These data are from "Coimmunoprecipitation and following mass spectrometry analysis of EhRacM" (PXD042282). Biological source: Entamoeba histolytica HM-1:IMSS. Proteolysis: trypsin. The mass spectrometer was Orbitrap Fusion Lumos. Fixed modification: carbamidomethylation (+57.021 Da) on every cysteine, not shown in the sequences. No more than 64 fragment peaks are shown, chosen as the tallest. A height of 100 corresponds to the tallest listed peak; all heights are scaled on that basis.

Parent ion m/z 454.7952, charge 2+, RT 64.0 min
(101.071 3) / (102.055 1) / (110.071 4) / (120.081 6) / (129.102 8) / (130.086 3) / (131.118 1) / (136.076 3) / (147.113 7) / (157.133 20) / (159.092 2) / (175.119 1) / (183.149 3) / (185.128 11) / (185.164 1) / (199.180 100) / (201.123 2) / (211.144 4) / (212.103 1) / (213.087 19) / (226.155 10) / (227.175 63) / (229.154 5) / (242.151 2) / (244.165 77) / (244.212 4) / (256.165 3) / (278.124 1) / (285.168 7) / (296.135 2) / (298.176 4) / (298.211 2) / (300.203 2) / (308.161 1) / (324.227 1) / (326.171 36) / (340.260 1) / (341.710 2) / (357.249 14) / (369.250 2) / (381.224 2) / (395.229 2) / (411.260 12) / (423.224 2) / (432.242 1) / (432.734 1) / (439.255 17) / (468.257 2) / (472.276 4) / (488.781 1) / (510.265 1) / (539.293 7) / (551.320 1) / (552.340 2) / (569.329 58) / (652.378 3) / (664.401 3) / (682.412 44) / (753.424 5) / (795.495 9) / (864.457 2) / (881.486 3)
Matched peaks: 129.102 [y(1)-H2O] | 130.086 [y(1)-NH3] | 147.113 [y(1)] | 183.149 [int IP-CO] | 199.180 [a(2)] | 211.144 [int IP] | 213.087 [int PD] | 226.155 [y(2)-H2O] | 227.175 [b(2)] | 244.165 [y(2)] | 285.168 [y(5) 2+] | 324.227 [int IIP] | 326.171 [int IPD] | 340.260 [b(3)] | 341.710 [y(6) 2+] | 357.249 [y(3)] | 423.224 [int PDIP] | 439.255 [int IIPD] | 472.276 [y(4)] | 551.320 [y(5)-H2O] | 552.340 [b(5)] | 569.329 [y(5)] | 664.401 [y(6)-H2O] | 682.412 [y(6)] | 795.495 [y(7)]
Peptide: IIIPDIPK - very high, 99%
Modifications: none
Calculated mass: 907.5743 Da
Bond coverage: 7 of 7
Source protein: Xaa-Pro dipeptidase (EHI_010070, C4M0S1)
Species: Entamoeba histolytica
Observed mass: 907.576 Da
Order not shown by the fragments: none